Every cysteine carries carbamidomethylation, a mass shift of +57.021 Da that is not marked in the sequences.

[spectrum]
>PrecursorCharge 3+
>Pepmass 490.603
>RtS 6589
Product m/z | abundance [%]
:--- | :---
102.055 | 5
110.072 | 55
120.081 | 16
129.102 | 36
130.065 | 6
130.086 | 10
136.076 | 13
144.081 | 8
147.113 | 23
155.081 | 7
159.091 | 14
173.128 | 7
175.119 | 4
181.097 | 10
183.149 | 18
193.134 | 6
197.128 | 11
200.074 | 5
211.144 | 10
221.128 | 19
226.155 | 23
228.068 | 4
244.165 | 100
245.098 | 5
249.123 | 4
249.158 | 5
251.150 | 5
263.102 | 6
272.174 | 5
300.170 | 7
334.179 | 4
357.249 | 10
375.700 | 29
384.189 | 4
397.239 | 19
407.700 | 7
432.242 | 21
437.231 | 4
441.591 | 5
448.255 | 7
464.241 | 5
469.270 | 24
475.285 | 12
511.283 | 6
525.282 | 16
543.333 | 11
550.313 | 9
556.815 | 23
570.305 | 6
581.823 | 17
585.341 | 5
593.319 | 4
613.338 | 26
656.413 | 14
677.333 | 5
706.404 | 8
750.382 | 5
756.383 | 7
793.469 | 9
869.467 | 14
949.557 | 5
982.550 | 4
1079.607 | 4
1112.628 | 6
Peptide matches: {"M(ox)PLYGVHLWLPK": "99%"}
PTMs: oxidation on M1
Formula: C72H108N16O15S
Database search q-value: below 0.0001
Peak identities: y_1 = 147.113, y_2 = 244.165, y_3 = 357.249, y_4 = 543.333, y_5 = 656.413, y_6 = 793.469, y_6++ = 397.239, y_8 = 949.557, y_8++ = 475.285, y_9 = 1112.628, y_9++ = 556.815, y_11+++ = 441.591, b_2 = 245.098, b_6 = 677.333, b_7++ = 407.700, b_8++ = 464.241, y_1-H2O = 129.102, y_1-NH3 = 130.086, y_2-H2O = 226.155, b_2-CH4SO = 181.097, b_6-CH4SO = 613.338, p-CH4SO+++ = 469.270, int PL-CO = 183.149, int PL = 211.144, int HL = 251.150, int LW-CO = 272.174, int LW = 300.170, int LYG = 334.179, int HLW = 437.231, int HLWL = 550.313, imm(H) = 110.072, imm(Y) = 136.076, imm(W) = 159.091

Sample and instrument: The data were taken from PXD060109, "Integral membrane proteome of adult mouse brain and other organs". Species of origin: Mus musculus. Recorded for this sample: genotype: wild type; material: skeletal muscle; extract: integral membrane fraction (carbonate-extracted); time: adult. Proteolysis was carried out with trypsin.